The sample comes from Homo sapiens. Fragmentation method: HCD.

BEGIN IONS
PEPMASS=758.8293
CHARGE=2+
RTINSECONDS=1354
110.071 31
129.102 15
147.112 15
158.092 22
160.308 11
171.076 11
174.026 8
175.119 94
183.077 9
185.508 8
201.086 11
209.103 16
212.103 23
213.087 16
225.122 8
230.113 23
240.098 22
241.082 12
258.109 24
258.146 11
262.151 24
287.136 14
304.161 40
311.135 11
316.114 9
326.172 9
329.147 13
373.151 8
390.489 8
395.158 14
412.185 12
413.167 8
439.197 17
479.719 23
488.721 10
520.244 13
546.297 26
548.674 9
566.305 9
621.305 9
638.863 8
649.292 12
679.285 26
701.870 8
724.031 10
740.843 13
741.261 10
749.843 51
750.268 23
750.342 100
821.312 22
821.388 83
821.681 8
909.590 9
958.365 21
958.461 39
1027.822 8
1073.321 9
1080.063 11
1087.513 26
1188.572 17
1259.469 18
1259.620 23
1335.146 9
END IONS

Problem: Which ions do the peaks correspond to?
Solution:
110.071  Imm-H
158.092  y1-NH3
175.119  y1
230.113  a2
240.098  b2-H2O
241.082  b2-NH3
258.109  b2
287.136  y2-NH3
304.161  y2
311.135  b3-H2O
329.147  b3
412.185  b4-H2O
413.167  b4-NH3
439.197  ATEH internal
479.719  y8++
520.244  y4

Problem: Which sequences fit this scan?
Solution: QEATEHATESEER [very high, 99%]

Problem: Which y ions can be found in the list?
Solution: y1, y2, y4 and y8.

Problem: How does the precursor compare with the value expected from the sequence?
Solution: The calculated m/z comes out at 758.8291, for an error of +0.2 ppm.

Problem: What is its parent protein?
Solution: EMILIN-1 (EMILIN1, Q9Y6C2), residues 694 to 706.

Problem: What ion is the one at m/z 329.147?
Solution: At m/z 329.147 the ion is b3, which denotes the first 3 residues (QEA), charge 1+.